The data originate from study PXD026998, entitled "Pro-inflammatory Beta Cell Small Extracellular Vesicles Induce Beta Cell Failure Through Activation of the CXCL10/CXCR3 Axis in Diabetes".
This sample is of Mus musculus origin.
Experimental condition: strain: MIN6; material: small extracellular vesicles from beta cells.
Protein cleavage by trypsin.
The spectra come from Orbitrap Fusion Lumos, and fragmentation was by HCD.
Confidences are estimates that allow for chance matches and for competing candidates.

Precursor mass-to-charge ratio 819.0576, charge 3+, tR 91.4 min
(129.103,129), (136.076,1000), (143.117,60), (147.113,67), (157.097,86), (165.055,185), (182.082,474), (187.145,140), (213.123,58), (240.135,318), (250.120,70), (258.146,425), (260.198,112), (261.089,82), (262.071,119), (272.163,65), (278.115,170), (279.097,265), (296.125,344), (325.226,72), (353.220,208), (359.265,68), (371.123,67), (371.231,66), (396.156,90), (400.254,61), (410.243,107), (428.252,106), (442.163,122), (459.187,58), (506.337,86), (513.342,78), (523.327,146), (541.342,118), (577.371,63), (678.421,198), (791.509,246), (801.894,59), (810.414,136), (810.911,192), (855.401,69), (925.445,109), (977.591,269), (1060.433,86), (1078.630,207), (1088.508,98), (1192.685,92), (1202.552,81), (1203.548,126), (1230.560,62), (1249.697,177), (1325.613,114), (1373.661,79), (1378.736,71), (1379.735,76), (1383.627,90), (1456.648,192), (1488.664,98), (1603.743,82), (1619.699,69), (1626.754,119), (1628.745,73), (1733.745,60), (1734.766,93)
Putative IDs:
* GVTIGIMDDGIDYLHPDLAYNY (strong)
Chemical formula: C111H163N25O36S; Calculated mass: 2454.1413 Da; Backbone bonds with an ion: 9 of 21; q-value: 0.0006; Organism: Mus musculus; Neutral mass: 2454.151 Da; Peptide ends: one end was not made by the enzyme
Assignments:
| m/z | ion |
|---|---|
| 182.082 | y1 |
| 296.125 | y2 |
| 459.187 | y3 |
| 1383.627 | y11 |
| 157.097 | b2 |
| 258.146 | b3 |
| 371.231 | b4 |
| 428.252 | b5 |
| 541.342 | b6 |
| 278.115 | y2-H2O |
| 279.097 | y2-NH3 |
| 442.163 | y3-NH3 |
| 1088.508 | y9-NH3 |
| 240.135 | b3-H2O |
| 353.220 | b4-H2O |
| 410.243 | b5-H2O |
| 523.327 | b6-H2O |
| 129.103 | a2 |
| 400.254 | a5 |
| 513.342 | a6 |
| 272.163 | internal-TIG |
| 136.076 | immonium Y |